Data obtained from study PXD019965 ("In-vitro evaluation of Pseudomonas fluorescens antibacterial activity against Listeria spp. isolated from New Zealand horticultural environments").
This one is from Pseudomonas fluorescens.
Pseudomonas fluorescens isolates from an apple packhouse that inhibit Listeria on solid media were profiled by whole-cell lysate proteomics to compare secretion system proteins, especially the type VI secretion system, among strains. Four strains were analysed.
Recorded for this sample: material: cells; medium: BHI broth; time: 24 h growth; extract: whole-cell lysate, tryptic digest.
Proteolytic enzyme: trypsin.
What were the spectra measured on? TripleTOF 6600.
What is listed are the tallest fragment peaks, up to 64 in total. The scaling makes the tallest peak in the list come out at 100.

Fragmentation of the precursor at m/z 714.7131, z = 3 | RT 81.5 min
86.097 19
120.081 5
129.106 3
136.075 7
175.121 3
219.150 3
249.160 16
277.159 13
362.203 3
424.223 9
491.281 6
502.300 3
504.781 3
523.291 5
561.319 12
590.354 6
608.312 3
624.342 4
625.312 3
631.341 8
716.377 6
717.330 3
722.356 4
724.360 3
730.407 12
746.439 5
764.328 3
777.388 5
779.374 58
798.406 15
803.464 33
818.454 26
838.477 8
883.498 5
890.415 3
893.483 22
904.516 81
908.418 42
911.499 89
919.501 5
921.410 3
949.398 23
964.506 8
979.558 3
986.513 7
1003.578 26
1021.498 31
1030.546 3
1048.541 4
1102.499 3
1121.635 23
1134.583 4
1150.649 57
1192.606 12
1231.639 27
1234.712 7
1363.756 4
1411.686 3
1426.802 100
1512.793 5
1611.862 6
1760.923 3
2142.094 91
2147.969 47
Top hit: EGVQRDLLPLIEGC[+57.0215]TVNTK
Certainty: fairly confident, 90%
Elemental formula: C91H156N26O31S
Monoisotopic mass: 2141.1151 Da
Matched intensity: 35%
Source protein: ATP-dependent protease ATPase subunit HslU (hslU, Q3KJB6)
Stretches of unproven order: E1-L7, C14-V16, N17-K19
Explained peaks:
y3	362.203
y6	722.356
y7	779.374
y8	908.418
y9	1021.498
y10	1134.583
y11	1231.639
b7	798.406
b8	911.499
b9^2+	504.781
b10	1121.635
b10^2+	561.319
b11	1234.712
b12	1363.756
y8-H2O	890.415
b8-H2O	893.483
a8	883.498
immonium L/I	86.097
Likely also present: YIFVTGGVVSSLGK [z=2] - b3 424.223, y5 491.281, b4 523.291, y6 590.354, b5 624.342, y8 746.439, y9 803.464, y10 904.516, y11 1003.578, y12 1150.649